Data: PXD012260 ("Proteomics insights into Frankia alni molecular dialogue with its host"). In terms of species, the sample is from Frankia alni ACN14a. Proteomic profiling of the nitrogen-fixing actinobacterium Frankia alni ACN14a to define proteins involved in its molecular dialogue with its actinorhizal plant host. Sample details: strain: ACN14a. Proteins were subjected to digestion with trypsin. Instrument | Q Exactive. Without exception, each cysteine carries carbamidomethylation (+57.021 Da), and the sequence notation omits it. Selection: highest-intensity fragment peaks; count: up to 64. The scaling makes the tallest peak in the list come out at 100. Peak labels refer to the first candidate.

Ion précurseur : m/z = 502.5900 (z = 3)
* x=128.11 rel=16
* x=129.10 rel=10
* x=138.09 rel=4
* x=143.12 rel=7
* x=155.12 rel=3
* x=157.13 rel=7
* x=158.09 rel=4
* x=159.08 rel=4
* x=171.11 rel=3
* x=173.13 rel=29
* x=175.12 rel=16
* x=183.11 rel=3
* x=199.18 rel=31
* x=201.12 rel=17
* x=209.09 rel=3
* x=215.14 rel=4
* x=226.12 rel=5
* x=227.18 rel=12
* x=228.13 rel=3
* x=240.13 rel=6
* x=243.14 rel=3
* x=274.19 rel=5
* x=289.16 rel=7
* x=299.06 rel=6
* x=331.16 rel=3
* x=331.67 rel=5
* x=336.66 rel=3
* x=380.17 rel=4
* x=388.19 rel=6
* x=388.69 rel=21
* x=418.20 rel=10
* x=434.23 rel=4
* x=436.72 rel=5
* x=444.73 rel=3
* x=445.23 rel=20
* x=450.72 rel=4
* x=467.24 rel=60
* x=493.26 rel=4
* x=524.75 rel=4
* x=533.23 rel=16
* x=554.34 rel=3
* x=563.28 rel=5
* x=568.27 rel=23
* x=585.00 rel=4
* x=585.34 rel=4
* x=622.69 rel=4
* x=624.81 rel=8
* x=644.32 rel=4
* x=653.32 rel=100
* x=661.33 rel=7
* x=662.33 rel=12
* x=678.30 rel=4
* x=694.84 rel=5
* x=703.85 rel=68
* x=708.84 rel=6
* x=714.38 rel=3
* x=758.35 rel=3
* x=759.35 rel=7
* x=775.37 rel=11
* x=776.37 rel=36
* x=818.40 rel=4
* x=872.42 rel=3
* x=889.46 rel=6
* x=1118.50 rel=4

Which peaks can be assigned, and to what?
175.12 [y(1) +R]; 434.23 [y(4) +TSA]; 563.28 [y(5) +E]; 678.30 [y(6) +D]; 467.24 [y(8) 2+ +VR]; 524.75 [y(9) 2+ +D]; 568.27 [y(10) 2+ +S]; 624.81 [y(11) 2+ +I]; 653.32 [y(12) 2+ +G]; 703.85 [y(13) 2+ +T]; 201.12 [b(2) +VT]; 158.09 [y(1)-NH3]; 1118.50 [y(10)-NH3]; 644.32 [y(12)-H2O 2+]; 694.84 [y(13)-H2O 2+]; 183.11 [b(2)-H2O]; 240.13 [b(3)-H2O]; 173.13 [a(2)]; 143.12 [int. GI-CO]; 159.08 [int. TG]; 171.11 [int. GI]

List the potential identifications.
VTGISDVRDETSAR
Conf.: 99%